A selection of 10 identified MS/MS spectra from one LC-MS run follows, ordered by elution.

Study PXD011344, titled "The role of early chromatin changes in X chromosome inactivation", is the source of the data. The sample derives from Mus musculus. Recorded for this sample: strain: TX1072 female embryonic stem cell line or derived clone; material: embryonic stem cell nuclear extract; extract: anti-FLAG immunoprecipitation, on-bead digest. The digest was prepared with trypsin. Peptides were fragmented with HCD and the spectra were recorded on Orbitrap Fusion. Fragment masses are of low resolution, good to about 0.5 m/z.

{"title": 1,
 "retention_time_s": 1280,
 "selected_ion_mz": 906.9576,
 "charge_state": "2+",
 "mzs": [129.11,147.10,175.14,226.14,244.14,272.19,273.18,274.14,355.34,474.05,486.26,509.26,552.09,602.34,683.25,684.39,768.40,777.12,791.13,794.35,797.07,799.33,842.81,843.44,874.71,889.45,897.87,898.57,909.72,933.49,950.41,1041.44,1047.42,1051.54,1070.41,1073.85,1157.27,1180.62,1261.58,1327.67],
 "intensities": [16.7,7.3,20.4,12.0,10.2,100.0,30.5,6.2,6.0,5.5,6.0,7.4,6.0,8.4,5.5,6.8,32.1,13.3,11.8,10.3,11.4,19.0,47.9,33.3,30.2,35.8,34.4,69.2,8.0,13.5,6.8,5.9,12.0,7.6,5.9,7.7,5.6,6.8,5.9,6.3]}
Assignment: KPEMFETAIKESTSSK
Reliability: firm
Assigned peaks: 129.11 = y1-H2O | 147.10 = y1 | 226.14 = b2 | 355.34 = b3 | 486.26 = b4 | 509.26 = y5 | 794.35 = y14++ | 842.81 = y15++ | 897.87 = parent-H2O++ | 933.49 = y9-NH3 | 950.41 = y9 | 1047.42 = b9 | 1051.54 = y10 | 1180.62 = y11 | 1327.67 = y12

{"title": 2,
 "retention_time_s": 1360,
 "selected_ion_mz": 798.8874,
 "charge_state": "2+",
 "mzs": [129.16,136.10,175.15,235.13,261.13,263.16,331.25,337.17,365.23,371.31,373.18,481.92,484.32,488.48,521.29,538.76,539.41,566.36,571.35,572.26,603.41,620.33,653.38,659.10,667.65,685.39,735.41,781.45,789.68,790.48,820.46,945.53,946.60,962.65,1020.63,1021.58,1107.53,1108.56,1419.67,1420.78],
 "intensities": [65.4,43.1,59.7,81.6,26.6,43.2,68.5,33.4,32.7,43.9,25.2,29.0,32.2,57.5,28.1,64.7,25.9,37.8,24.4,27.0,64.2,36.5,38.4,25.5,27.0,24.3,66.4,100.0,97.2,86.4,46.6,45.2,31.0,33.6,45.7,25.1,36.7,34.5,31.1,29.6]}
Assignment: YVEENPLYEERR
Reliability: firm
Assigned peaks: 175.15 = y1 | 235.13 = a2 | 263.16 = b2 | 331.25 = y2 | 481.92 = y7++ | 521.29 = b4 | 538.76 = y8++ | 571.35 = y4-H2O | 572.26 = y4-NH3 | 603.41 = y9++ | 659.10 = y10-H2O++ | 667.65 = y10++ | 789.68 = parent-H2O++ | 962.65 = y7

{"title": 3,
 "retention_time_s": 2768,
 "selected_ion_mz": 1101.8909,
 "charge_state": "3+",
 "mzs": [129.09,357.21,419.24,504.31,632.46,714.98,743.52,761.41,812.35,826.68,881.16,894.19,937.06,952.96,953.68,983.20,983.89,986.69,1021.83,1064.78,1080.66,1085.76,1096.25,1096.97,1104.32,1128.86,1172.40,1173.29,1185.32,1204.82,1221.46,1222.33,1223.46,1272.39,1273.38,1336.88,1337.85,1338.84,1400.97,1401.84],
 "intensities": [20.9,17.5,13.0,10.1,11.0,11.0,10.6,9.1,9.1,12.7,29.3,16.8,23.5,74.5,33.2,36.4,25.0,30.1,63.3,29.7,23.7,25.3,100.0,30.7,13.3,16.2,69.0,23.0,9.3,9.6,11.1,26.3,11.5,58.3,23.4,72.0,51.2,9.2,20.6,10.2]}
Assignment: LKDFKETVSNMIHSRPSLASQTSAGSPCVGR
Reliability: good
Assigned peaks: 357.21 = b3 | 504.31 = b4 | 632.46 = b5 | 714.98 = y21+++ | 743.52 = b6-H2O | 761.41 = b6 | 881.16 = y18++ | 894.19 = b15++ | 983.20 = y28+++ | 1021.83 = y29+++ | 1096.25 = parent-H2O+++ | 1128.86 = y22++ | 1172.40 = y23++ | 1221.46 = y24++ | 1272.39 = y25++ | 1336.88 = y26++ | 1400.97 = y27++

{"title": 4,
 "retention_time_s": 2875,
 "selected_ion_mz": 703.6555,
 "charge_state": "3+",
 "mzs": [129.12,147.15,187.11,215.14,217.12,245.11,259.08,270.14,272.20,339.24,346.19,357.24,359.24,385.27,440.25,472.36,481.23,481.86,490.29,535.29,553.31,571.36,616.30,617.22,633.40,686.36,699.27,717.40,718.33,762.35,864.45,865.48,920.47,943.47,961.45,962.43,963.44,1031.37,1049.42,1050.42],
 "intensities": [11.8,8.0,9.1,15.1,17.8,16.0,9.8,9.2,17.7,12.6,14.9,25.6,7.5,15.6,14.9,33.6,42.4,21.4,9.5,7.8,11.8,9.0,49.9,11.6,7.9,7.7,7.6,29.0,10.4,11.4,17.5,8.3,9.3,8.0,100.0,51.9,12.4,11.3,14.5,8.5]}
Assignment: SSISGTEEEEVPFTPDEQK
Reliability: good
Assigned peaks: 129.12 = y1-H2O | 147.15 = y1 | 270.14 = b3-H2O | 357.24 = b4-H2O | 359.24 = y6++ | 481.23 = y8++ | 616.30 = y5 | 617.22 = y5 isotope | 699.27 = y6-H2O | 717.40 = y6 | 718.33 = y6 isotope | 864.45 = y7 | 865.48 = y7 isotope | 920.47 = b9 | 943.47 = y8-H2O | 961.45 = y8 | 962.43 = y8 isotope | 1031.37 = b10-H2O | 1049.42 = b10 | 1050.42 = b10 isotope

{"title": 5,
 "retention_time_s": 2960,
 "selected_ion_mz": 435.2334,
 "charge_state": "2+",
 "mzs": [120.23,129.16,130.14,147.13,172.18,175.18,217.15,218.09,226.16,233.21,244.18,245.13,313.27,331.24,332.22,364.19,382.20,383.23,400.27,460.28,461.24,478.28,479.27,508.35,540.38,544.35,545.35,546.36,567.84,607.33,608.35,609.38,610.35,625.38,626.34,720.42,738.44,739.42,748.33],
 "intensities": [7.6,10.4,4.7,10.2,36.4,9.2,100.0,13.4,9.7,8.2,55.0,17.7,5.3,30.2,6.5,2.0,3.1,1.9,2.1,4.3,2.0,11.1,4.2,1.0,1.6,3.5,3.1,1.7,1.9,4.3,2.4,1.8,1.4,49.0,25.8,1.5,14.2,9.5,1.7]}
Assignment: MIFFSPK
Reliability: firm
Assigned peaks: 120.23 = immonium F | 129.16 = y1-H2O | 147.13 = y1 | 217.15 = a2 | 226.16 = y2-H2O | 244.18 = y2 | 245.13 = b2 | 331.24 = y3 | 364.19 = a3 | 460.28 = y4-H2O | 478.28 = y4 | 479.27 = y4 isotope | 607.33 = y5-H2O | 625.38 = y5 | 626.34 = b5 | 720.42 = y6-H2O | 738.44 = y6

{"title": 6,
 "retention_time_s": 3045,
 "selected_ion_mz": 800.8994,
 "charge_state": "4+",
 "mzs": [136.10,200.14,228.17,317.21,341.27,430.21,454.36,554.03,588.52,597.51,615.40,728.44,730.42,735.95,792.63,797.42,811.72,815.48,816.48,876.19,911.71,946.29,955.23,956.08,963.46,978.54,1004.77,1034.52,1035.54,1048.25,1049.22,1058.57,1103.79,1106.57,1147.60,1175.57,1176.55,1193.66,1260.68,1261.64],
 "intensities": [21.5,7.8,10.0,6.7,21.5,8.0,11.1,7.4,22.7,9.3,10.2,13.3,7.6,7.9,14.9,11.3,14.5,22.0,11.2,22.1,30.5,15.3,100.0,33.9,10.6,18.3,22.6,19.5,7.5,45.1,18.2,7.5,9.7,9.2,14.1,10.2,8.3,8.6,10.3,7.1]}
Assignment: SERLELSYQSVSAENLQLQHSLESSTHK
Reliability: good
Assigned peaks: 136.10 = immonium Y | 200.14 = b2-NH3 | 454.36 = y4-H2O | 554.03 = b9++ | 597.51 = b10++ | 615.40 = b5 | 728.44 = b6 | 735.95 = y20-H2O+++ | 797.42 = b7-H2O | 811.72 = y14++ | 815.48 = b7 | 816.48 = b7 isotope | 876.19 = y15++ | 911.71 = y16++ | 946.29 = y17-H2O++ | 955.23 = y17++ | 978.54 = b8 | 1004.77 = y18++ | 1048.25 = y19++ | 1106.57 = b9 | 1175.57 = b10-H2O | 1176.55 = b10-H2O isotope | 1193.66 = b10 or y21++

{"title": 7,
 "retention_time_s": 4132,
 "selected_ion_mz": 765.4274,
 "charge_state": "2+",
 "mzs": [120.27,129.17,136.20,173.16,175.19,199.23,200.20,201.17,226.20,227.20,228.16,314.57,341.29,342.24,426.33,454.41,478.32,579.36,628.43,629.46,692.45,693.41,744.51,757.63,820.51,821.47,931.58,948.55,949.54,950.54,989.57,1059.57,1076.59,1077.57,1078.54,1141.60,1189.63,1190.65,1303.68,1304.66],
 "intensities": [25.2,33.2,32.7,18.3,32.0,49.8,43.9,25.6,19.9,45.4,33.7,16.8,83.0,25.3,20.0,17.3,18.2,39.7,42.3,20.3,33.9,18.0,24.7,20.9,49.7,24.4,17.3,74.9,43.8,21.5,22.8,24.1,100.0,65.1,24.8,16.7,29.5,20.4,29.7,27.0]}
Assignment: LLNIQQQLTCSLR
Reliability: firm
Assigned peaks: 175.19 = y1 | 199.23 = a2 | 227.20 = b2 | 341.29 = b3 | 426.33 = a4 | 454.41 = b4 | 478.32 = y4 | 579.36 = y5 | 692.45 = y6 | 820.51 = y7 | 931.58 = y8-NH3 | 948.55 = y8 | 949.54 = y8 isotope | 1059.57 = y9-NH3 | 1076.59 = y9 | 1077.57 = y9 isotope | 1189.63 = y10 | 1190.65 = y10 isotope | 1303.68 = y11 | 1304.66 = y11 isotope

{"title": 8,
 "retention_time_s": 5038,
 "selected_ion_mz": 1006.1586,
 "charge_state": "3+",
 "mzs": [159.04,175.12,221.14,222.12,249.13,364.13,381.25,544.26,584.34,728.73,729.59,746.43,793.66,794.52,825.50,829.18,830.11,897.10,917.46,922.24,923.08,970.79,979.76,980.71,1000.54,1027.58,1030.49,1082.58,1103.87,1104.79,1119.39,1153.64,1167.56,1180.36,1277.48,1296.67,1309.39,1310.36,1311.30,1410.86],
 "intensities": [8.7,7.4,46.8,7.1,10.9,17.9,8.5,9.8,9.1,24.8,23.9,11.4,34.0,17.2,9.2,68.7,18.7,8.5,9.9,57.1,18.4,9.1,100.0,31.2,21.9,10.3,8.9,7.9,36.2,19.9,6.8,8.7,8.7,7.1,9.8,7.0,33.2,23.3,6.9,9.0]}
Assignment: RQWQGIEAIFEAYQEHIEEQNLER
Reliability: good
Assigned peaks: 159.04 = immonium W | 175.12 = y1 | 584.34 = y9++ | 917.46 = y7 | 1000.54 = parent-H2O+++ | 1030.49 = y8 | 1082.58 = b9 | 1167.56 = y9 | 1296.67 = y10

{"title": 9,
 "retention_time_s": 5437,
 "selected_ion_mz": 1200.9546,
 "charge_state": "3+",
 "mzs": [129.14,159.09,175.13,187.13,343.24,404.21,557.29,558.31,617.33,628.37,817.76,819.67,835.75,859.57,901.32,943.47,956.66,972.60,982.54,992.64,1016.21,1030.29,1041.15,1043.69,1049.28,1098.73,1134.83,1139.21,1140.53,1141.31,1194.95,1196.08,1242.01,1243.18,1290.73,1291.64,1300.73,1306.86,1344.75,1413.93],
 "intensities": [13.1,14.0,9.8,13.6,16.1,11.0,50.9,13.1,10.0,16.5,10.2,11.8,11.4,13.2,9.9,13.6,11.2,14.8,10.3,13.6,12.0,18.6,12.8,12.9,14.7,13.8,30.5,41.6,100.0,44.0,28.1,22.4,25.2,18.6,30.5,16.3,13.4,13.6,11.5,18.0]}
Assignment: SVVGIECSPAESPERELFLKEQEAIIENVGSLK
Reliability: good
Assigned peaks: 129.14 = y1-H2O | 159.09 = a2 | 187.13 = b2 | 343.24 = b4 | 404.21 = y4 | 617.33 = y6 | 835.75 = b16++ or y15++ | 859.57 = y8 | 943.47 = b10 | 972.60 = y9 | 1043.69 = y10 | 1049.28 = y28+++ | 1139.21 = y31+++ | 1194.95 = parent-H2O+++ | 1300.73 = y12 | 1413.93 = y25++

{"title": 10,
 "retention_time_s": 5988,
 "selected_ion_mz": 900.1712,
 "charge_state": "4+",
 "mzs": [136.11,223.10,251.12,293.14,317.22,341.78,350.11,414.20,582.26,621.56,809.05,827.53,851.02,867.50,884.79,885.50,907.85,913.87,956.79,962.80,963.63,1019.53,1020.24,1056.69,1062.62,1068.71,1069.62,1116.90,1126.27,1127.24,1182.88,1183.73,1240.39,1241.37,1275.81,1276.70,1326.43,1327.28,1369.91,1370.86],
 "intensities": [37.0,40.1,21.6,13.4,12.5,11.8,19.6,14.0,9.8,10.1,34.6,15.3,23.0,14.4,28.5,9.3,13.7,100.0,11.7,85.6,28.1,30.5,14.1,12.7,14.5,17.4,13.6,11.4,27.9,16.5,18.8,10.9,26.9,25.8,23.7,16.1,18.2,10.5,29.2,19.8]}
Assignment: SYYEGLFSTADLDSMLRYEDVQFGQHLDAAR
Reliability: firm
Assigned peaks: 136.11 = immonium Y | 223.10 = a2 | 251.12 = b2 | 317.22 = y3 | 341.78 = y6++ | 414.20 = b3 | 582.26 = b5-H2O | 621.56 = y11++ | 851.02 = y22+++ | 867.50 = y8 | 884.79 = y23+++ | 913.87 = y24+++ | 962.80 = y25+++ | 1019.53 = y27+++ | 1068.71 = y18++ | 1116.90 = y29+++ or y19-H2O++ | 1126.27 = y19++ | 1182.88 = y20++ | 1240.39 = y21++ | 1275.81 = y22++ | 1326.43 = y23++ | 1369.91 = y24++